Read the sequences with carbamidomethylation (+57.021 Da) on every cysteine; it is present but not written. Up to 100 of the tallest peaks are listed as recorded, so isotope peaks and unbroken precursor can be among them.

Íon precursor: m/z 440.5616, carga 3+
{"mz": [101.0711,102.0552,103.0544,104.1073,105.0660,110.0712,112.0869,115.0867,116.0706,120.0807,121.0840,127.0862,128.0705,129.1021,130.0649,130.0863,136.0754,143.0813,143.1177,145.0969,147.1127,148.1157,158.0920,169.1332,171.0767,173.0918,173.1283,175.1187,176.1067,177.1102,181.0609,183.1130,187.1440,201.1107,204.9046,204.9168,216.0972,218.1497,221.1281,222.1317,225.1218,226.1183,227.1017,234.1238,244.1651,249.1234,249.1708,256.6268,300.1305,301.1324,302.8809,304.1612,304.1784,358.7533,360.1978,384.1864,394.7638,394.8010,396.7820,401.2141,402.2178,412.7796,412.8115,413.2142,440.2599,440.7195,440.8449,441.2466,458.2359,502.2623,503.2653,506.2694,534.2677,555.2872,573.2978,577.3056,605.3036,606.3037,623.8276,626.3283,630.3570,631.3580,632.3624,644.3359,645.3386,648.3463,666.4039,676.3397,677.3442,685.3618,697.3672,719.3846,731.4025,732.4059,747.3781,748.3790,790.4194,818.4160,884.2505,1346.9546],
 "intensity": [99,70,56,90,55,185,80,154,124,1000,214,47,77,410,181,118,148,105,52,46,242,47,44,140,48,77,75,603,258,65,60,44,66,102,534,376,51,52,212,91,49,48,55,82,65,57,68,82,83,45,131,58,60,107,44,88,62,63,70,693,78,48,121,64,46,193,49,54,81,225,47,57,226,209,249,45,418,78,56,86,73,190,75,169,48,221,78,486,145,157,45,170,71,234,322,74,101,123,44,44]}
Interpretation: FRTEAAAATPQ[Deamidated]R
Assignment confidence: secure, 99%
Not ruled out: nothing close
Chemical formula: C56H90N18O19
Calculated monoisotopic mass: 1318.6630 Da
Precursor error: +0.0 ppm
Share of listed intensity explained: 52%
Backbone bonds with an ion: 9 of 11
From protein: BAG family molecular chaperone regulator 3 (Bag3, Q9JLV1)
Location: 124-135
Precursor neutral mass: 1318.663 Da
Residues whose order the peaks leave open: F1-R2, T3-E4
Matched peaks: immonium E = 102.0552, immonium R-NH3 = 112.0869, internal-AA-CO = 115.0867, immonium F = 120.0807, immonium F 13C = 121.0840, internal-AA = 143.0813, internal-AT-CO = 145.0969, y1-NH3 = 158.0920, internal-AT = 173.0918, y1 = 175.1187, y3 2+ = 201.1107, internal-PQ[Deamidated] = 227.1017, y2 = 304.1612, b2 = 304.1784, y3-NH3 = 384.1864, y3 = 401.2141, y3 13C = 402.2178, internal-RTEA = 458.2359, y4 = 502.2623, y4 13C = 503.2653, a4 = 506.2694, b4 = 534.2677, y5-H2O = 555.2872, y5 = 573.2978, a5 = 577.3056, b5 = 605.3036, b5 13C = 606.3037, y6-H2O = 626.3283, y6 = 644.3359, y6 13C = 645.3386, a6 = 648.3463, b6 = 676.3397, b6 13C = 677.3442, y7-H2O = 697.3672, a7 = 719.3846, b7 = 747.3781, b7 13C = 748.3790, a8 = 790.4194, b8 = 818.4160

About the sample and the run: Biological source: Mus musculus. The protein sample was treated with trypsin for digestion. The instrument in this experiment was Q Exactive; ions were fragmented by HCD.